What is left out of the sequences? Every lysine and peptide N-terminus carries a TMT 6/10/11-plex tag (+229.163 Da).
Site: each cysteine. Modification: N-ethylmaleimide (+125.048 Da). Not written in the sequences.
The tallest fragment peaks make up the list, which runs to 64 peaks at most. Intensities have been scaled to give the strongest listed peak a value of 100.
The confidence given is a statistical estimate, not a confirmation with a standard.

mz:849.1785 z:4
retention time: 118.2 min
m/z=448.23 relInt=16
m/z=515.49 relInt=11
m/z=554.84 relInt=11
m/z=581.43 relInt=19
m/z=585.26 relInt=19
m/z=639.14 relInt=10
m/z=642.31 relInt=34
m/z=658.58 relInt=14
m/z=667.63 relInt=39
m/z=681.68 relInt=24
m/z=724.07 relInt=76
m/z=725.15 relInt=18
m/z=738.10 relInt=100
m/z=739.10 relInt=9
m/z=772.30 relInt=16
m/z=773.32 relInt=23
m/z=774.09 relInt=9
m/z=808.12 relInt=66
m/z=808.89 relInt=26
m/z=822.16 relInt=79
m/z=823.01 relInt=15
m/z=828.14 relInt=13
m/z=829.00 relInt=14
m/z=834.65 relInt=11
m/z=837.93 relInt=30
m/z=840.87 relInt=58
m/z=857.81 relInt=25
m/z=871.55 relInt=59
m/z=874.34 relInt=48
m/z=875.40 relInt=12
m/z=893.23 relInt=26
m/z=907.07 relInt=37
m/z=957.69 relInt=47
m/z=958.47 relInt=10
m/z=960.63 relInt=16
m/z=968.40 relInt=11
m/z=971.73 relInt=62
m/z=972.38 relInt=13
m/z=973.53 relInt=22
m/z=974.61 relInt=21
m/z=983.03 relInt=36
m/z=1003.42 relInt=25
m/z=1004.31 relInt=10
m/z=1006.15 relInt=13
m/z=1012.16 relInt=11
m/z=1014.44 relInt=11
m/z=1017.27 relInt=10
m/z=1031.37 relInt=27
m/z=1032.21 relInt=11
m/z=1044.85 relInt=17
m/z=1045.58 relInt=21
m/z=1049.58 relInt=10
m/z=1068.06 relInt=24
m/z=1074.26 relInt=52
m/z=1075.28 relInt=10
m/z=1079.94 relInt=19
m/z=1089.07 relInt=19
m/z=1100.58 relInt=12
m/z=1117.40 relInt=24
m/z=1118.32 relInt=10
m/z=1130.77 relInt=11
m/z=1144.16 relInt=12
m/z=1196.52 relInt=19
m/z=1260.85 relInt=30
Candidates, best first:
#1 FRLNFLSPELPAVAEFS(fo)TNETMGHSADR [0.30]
#2 FRLNFLSPELPAVAEFST(fo)NETMGHSADR [0.30]
Assigned peaks for the leading candidate: 448.23 [y4]; 585.26 [y5]; 642.31 [y6]; 667.63 [b9²⁺ or y12²⁺]; 724.07 [b10²⁺]; 773.32 [y7]; 808.12 [b12²⁺]; 840.87 [y15²⁺]; 874.34 [y8]; 875.40 [y8 isotope]; 893.23 [b14²⁺]; 957.69 [b15²⁺]; 983.03 [b24³⁺]; 1003.42 [y9]; 1004.31 [y9 isotope]; 1031.37 [b16²⁺ or y19²⁺]; 1089.07 [b17²⁺]; 1117.40 [y10]; 1118.32 [y10 isotope]; 1144.16 [y21²⁺]; 1260.85 [b20²⁺]

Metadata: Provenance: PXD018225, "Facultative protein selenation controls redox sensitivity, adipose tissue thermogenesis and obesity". Sample: Mus musculus. The study developed a mass spectrometric method to detect selenium incorporated into proteins in place of sulfur, focusing on thermogenic adipose tissue in mice. It examined facultative selenocysteine incorporation at cysteine sites such as UCP1 C253 and the effect of dietary selenium supplementation. enzyme=trypsin. MS/MS on LTQ Orbitrap Velos, fragmentation by CID. Fragment tolerance: 0.5 m/z.